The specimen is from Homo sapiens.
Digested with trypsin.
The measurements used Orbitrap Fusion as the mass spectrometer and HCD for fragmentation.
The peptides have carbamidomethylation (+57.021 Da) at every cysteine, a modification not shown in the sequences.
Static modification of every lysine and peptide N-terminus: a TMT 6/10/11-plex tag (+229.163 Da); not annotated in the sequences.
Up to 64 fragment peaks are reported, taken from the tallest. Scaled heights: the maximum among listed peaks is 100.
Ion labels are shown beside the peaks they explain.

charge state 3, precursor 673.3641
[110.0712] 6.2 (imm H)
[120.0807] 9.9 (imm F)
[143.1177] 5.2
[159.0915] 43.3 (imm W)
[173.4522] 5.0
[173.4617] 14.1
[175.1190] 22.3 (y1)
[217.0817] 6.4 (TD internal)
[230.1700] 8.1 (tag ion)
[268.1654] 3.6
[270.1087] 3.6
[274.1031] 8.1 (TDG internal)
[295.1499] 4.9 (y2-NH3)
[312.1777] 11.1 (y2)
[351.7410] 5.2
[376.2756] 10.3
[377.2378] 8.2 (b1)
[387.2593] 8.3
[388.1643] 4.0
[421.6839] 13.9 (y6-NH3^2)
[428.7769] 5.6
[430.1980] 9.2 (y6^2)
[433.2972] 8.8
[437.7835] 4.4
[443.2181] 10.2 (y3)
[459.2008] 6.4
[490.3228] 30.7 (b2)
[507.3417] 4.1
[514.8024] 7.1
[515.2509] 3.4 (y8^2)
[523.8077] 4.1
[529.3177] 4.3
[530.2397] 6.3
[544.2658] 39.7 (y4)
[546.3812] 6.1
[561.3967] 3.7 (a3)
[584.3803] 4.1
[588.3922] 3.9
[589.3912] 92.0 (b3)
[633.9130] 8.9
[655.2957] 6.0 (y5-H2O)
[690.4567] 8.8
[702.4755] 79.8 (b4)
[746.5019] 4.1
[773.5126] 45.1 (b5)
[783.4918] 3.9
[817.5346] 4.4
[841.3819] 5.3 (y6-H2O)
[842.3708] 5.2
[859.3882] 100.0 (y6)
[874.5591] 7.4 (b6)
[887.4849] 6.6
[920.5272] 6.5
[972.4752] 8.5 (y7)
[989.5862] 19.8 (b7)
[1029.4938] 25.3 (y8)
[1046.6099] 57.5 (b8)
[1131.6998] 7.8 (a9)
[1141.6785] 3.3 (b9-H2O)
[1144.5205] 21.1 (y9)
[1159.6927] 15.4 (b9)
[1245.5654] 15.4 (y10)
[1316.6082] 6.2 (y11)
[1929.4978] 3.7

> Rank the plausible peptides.
FLVLATDGLWETMHR (99%)

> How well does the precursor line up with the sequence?
Since the calculated m/z is 673.3625, the error works out to +2.3 ppm.

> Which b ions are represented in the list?
b1, b2, b3, b4, b5, b6, b7, b8 and b9.